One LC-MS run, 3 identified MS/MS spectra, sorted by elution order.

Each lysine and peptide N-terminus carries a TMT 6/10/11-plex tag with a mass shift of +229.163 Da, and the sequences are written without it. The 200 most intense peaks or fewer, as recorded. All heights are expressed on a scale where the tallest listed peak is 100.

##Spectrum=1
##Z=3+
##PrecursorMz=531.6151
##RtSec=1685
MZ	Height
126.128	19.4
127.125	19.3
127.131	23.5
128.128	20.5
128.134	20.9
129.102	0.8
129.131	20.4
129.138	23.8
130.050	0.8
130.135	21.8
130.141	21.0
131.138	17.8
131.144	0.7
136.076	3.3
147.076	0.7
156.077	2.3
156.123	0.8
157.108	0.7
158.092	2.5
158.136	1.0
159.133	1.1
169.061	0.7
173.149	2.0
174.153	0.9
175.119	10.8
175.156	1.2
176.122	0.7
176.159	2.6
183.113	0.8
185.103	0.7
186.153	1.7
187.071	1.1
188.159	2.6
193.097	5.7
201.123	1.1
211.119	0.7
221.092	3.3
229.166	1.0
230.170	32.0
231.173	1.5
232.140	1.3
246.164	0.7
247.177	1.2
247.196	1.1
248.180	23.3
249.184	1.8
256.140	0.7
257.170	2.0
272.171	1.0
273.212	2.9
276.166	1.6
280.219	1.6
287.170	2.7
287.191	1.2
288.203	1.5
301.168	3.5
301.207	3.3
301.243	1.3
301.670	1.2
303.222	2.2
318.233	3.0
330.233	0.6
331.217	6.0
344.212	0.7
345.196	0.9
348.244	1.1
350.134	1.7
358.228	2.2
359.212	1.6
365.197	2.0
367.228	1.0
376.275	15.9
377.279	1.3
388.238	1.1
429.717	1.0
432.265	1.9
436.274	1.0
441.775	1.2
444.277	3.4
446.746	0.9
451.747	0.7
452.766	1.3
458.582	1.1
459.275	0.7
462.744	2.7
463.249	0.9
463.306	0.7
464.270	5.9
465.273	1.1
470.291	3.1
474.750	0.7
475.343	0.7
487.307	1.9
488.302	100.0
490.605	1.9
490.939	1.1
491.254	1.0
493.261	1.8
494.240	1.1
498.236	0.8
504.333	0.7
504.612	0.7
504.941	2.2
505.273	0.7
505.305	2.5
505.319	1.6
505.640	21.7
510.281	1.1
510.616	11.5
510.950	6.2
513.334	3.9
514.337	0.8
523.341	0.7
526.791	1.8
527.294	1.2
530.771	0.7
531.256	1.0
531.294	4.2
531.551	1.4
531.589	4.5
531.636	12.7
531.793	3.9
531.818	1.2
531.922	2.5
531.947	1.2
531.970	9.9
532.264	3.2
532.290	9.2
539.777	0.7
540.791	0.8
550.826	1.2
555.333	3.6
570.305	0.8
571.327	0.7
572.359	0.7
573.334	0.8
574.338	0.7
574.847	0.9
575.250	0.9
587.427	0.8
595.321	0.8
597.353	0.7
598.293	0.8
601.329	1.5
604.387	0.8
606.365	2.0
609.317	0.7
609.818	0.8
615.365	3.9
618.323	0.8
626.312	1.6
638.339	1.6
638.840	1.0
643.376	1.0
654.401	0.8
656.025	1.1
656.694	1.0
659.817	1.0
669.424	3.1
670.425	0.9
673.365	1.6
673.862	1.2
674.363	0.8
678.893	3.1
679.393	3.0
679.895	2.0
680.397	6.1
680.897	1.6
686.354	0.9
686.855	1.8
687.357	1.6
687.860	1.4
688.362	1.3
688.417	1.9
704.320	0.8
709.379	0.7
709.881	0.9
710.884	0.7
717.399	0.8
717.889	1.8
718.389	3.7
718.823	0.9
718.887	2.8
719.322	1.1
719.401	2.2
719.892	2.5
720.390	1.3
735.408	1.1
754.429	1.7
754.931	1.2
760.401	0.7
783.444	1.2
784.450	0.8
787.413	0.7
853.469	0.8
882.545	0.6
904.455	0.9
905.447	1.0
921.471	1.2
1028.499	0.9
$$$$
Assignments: 376.275 [y1], 505.319 [y2], 606.365 [y3], 735.408 [y4], 921.471 [y6], 301.207 [b1], 464.270 [b2], 601.329 [b3], 301.168 [b3(2+)], 365.197 [b5(2+)], 429.717 [b6(2+)], 494.240 [b7(2+)], 487.307 [y2-H2O], 717.399 [y4-H2O], 273.212 [a1], 436.274 [a2], 573.334 [a3], 136.076 [immonium Y], 230.170 [cleaved tag], 126.128 [reporter], 127.125 [reporter], 127.131 [reporter], 128.128 [reporter], 128.134 [reporter], 129.131 [reporter], 129.138 [reporter], 130.135 [reporter], 130.141 [reporter], 131.138 [reporter], 131.144 [reporter], 231.173 [cleaved tag isotope], 301.670 [b3(2+) isotope], 377.279 [y1 isotope], 465.273 [b2 isotope]
Suggested sequence: AYHAGEETEK [90%]

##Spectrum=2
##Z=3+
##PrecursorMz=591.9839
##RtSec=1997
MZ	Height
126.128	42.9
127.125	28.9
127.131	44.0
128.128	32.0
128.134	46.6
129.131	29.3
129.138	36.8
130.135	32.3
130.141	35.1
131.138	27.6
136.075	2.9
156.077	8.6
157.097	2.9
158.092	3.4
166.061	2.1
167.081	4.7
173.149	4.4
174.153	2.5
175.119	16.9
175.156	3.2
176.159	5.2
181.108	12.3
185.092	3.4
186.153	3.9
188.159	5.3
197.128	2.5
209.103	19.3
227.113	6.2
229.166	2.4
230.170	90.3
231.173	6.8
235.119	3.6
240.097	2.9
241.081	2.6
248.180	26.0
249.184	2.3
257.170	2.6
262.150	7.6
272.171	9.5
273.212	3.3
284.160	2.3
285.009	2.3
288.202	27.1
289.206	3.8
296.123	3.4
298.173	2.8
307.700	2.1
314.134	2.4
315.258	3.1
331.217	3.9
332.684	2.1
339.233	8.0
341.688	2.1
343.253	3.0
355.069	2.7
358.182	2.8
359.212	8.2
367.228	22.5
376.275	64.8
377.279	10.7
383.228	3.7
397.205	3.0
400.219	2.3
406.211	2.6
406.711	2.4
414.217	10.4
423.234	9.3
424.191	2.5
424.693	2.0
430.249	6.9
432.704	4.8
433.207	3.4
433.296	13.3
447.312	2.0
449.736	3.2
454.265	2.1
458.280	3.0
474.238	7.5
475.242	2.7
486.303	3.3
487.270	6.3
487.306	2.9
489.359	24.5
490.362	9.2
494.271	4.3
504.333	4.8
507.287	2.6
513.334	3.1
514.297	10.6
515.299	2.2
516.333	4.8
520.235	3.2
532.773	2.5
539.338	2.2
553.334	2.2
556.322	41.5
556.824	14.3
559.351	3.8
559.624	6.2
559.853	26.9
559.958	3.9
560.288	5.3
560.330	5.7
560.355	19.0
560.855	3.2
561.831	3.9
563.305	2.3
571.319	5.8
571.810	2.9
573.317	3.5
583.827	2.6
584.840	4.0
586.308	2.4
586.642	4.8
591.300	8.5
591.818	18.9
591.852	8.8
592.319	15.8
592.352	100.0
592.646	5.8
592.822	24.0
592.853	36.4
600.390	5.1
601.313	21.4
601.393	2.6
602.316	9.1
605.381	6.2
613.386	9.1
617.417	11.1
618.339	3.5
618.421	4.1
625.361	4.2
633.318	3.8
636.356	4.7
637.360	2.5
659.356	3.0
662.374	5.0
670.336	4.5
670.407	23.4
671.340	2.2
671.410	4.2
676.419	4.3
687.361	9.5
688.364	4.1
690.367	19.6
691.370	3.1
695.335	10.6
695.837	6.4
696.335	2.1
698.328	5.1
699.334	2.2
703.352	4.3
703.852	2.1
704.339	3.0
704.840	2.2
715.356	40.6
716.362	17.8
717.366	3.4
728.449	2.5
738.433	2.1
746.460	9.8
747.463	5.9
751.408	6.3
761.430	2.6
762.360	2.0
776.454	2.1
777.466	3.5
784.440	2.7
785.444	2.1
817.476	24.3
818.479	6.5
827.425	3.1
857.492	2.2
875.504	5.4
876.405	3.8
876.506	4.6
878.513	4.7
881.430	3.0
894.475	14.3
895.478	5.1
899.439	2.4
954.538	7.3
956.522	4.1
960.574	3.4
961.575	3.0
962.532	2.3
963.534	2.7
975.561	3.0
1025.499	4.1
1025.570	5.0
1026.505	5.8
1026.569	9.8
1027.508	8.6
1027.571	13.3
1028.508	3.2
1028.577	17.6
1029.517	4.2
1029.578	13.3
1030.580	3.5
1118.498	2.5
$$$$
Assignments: 376.275 [y1], 489.359 [y2], 617.417 [y3], 746.460 [y4], 875.504 [y5], 962.532 [y6], 359.212 [b1], 430.249 [b2], 487.270 [b3], 601.313 [b4], 715.356 [b5], 899.439 [b7], 600.390 [y3-NH3], 728.449 [y4-H2O], 857.492 [y5-H2O], 698.328 [b5-NH3], 881.430 [b7-H2O], 331.217 [a1], 573.317 [a4], 687.361 [a5], 586.308 [precursor-NH3(3+)], 296.123 [internal-PSE-H2O], 314.134 [internal-PSE], 230.170 [cleaved tag], 126.128 [reporter], 127.125 [reporter], 127.131 [reporter], 128.128 [reporter], 128.134 [reporter], 129.131 [reporter], 129.138 [reporter], 130.135 [reporter], 130.141 [reporter], 131.138 [reporter], 231.173 [cleaved tag isotope], 377.279 [y1 isotope], 490.362 [y2 isotope], 586.642 [precursor-NH3(3+) isotope], 601.393 [y3-NH3 isotope], 602.316 [b4 isotope], 618.421 [y3 isotope], 688.364 [a5 isotope], 699.334 [b5-NH3 isotope], 716.362 [b5 isotope], 717.366 [b5 2nd isotope], 747.463 [y4 isotope], 876.506 [y5 isotope], 963.534 [y6 isotope]
Suggested sequence: EAGNNPSEEQLK [99%]

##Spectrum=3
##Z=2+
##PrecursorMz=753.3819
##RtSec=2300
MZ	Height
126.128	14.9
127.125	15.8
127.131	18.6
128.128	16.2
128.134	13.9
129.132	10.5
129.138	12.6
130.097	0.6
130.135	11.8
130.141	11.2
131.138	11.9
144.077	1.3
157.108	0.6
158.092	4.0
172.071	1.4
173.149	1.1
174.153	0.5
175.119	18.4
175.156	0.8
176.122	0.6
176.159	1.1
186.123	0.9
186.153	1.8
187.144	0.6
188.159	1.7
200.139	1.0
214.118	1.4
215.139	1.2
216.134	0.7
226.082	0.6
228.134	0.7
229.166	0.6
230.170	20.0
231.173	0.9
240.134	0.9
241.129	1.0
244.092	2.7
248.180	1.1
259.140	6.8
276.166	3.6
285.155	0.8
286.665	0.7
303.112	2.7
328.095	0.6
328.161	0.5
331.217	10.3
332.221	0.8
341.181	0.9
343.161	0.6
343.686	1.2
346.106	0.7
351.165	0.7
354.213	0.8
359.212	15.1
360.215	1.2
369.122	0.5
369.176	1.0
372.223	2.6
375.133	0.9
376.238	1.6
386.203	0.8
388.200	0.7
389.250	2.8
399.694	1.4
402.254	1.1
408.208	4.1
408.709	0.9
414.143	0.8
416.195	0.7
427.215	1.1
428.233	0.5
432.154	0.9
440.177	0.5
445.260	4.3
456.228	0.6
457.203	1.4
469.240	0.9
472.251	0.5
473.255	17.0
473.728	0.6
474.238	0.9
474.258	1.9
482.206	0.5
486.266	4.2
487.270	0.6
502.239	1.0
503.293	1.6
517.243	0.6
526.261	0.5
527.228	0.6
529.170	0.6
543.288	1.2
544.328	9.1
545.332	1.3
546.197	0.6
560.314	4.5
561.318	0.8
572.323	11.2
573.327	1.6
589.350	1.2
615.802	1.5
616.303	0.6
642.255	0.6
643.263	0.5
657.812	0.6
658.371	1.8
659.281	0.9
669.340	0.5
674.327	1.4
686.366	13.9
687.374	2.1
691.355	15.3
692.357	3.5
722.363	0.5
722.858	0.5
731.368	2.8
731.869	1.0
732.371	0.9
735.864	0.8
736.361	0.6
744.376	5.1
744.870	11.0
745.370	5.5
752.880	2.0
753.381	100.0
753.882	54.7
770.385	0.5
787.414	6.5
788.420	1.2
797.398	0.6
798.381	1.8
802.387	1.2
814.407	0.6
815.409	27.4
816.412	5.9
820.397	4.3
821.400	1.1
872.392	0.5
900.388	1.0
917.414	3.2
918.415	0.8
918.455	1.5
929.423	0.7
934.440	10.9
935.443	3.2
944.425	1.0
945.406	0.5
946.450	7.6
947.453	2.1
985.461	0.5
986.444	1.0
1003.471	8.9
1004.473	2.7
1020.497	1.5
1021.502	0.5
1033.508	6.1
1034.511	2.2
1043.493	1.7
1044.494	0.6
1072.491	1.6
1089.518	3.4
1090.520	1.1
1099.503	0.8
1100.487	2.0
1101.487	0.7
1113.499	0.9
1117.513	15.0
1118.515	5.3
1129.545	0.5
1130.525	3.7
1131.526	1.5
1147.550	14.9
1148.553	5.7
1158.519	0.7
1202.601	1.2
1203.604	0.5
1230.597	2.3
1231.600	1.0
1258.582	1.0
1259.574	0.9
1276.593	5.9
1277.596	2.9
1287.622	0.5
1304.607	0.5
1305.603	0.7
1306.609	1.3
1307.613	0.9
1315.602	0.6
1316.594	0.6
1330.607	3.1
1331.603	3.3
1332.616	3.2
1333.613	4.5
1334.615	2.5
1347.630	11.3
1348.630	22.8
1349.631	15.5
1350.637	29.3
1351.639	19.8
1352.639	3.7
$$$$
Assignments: 175.119 [y1], 276.166 [y2], 389.250 [y3], 503.293 [y4], 560.314 [y5], 691.355 [y6], 820.397 [y7], 934.440 [y8], 1033.508 [y9], 1147.550 [y10], 359.212 [b1], 473.255 [b2], 572.323 [b3], 686.366 [b4], 815.409 [b5], 946.450 [b6], 1003.471 [b7], 1117.513 [b8], 1230.597 [b9], 157.108 [y1-H2O], 158.092 [y1-NH3], 259.140 [y2-NH3], 372.223 [y3-NH3], 486.266 [y4-NH3], 543.288 [y5-NH3], 674.327 [y6-NH3], 802.387 [y7-H2O], 917.414 [y8-NH3], 1129.545 [y10-H2O], 1130.525 [y10-NH3], 456.228 [b2-NH3], 669.340 [b4-NH3], 797.398 [b5-H2O], 798.381 [b5-NH3], 929.423 [b6-NH3], 985.461 [b7-H2O], 986.444 [b7-NH3], 1099.503 [b8-H2O], 1100.487 [b8-NH3], 331.217 [a1], 445.260 [a2], 544.328 [a3], 658.371 [a4], 787.414 [a5], 918.455 [a6], 1089.518 [a8], 1202.601 [a9], 744.376 [precursor-H2O(2+)], 744.870 [precursor-NH3(2+)], 753.381 [precursor(2+)], 144.077 [internal-GN-CO], 172.071 [internal-GN], 186.123 [internal-NV-CO], 187.144 [internal-LT-CO], 200.139 [internal-NL-CO], 214.118 [internal-NV], 215.139 [internal-LT], 226.082 [internal-NE-H2O], 228.134 [internal-NL], 244.092 [internal-NE], 285.155 [internal-GNL], 303.112 [internal-MGN], 328.161 [internal-NVN], 343.161 [internal-VNE], 375.133 [internal-NEM], 386.203 [internal-GNLT], 416.195 [internal-MGNL], 432.154 [internal-NEMG], 457.203 [internal-NVNE], 230.170 [cleaved tag], 126.128 [reporter], 127.125 [reporter], 127.131 [reporter], 128.128 [reporter], 128.134 [reporter], 129.132 [reporter], 129.138 [reporter], 130.135 [reporter], 130.141 [reporter], 131.138 [reporter], 176.122 [y1 isotope], 231.173 [cleaved tag isotope], 332.221 [a1 isotope], 360.215 [b1 isotope], 474.258 [b2 isotope], 487.270 [y4-NH3 isotope], 545.332 [a3 isotope], 561.318 [y5 isotope], 573.327 [b3 isotope], 687.374 [b4 isotope], 692.357 [y6 isotope], 745.370 [precursor-NH3(2+) isotope], 753.882 [precursor(2+) isotope], 788.420 [a5 isotope], 816.412 [b5 isotope], 821.400 [y7 isotope], 918.415 [y8-NH3 isotope], 935.443 [y8 isotope], 947.453 [b6 isotope], 1004.473 [b7 isotope], 1034.511 [y9 isotope], 1090.520 [a8 isotope], 1101.487 [b8-NH3 isotope], 1118.515 [b8 isotope], 1131.526 [y10-NH3 isotope], 1148.553 [y10 isotope], 1203.604 [a9 isotope], 1231.600 [b9 isotope]
Suggested sequence: ENVNEMGNLTR [99%]

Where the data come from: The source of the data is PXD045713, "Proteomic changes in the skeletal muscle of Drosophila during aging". The biological material was derived from Drosophila melanogaster. Recorded for this sample: run type: fraction series; strain: w1118; material: thorax (skeletal muscle), male; mixed conditions: age 1 week and 8 weeks; fraction: 2. Digestion enzyme: trypsin. Mass spectrometer Orbitrap Fusion, fragmentation HCD.